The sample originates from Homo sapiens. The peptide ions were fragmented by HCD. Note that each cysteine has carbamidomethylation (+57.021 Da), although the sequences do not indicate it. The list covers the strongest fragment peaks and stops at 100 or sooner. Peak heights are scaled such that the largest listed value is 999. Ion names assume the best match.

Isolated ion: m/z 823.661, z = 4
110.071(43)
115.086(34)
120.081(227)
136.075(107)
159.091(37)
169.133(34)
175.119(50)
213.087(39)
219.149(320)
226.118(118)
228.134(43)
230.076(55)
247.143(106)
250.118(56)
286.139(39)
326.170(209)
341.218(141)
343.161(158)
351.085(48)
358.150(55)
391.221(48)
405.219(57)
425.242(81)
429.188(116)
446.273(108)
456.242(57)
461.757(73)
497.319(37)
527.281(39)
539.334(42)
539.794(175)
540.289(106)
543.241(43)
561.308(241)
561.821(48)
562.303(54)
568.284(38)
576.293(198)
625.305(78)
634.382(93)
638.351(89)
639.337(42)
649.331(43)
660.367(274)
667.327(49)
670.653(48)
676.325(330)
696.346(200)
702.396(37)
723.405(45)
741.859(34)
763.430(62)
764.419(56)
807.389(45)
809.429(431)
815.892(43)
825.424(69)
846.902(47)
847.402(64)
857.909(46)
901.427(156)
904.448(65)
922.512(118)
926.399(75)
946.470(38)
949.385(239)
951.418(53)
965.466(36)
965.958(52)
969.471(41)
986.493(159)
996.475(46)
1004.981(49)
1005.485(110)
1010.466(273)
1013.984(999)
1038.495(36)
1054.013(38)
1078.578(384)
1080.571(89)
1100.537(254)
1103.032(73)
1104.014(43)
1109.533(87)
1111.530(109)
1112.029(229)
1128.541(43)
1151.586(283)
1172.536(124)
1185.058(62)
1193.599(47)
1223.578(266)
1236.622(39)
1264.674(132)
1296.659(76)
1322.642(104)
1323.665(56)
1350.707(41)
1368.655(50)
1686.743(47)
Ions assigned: y3 +PPK 341.218, y4 +R 497.319, y5 +H 634.382, y9 1078.578, y9++ 539.794, y10 +D 1193.599, y13++ +EQY 807.389, y14++ +T 857.909, y15++ +S 901.427, y16++ +Q 965.466, y17++ +P 1013.984, y17+++ 676.325, y20++ +NDI 1185.058, b3 +GYH 358.150, b4 +A 429.188, b6 +PV 625.305, b7 +A 696.346, b8 +L 809.429, b8++ 405.219, b9 +L 922.512, b9++ 461.757, b11 +ND 1151.586, b11++ 576.293, b12 +I 1264.674, y17-H2O++ 1004.981, DP internal 213.087, PQ internal 226.118, LN internal 228.134, ND internal 230.076, DIP internal 326.170, LND internal 343.161, HRP internal 391.221, LLND internal 456.242, PQSTE internal 543.241, H immonium 110.071, F immonium 120.081, Y immonium 136.075, y17-H2O++ isotope 1005.485
Suggested sequence: GYHAPVALLNDIPQSTEQYDPFAEHRPPK selected as M+1 0.90
Elemental formula: C149H220N40O45
Calculated mass: 3289.6156 Da
Intensity explained: 51%
Backbone bonds with an ion: 17 of 28
Protein's organism: Homo sapiens
Neutral mass: 3290.615 Da (M+1 peak)
Stretches of unproven order: G1-H3, P5-V6, N10-D11, E17-Y19, P21-E24, P27-K29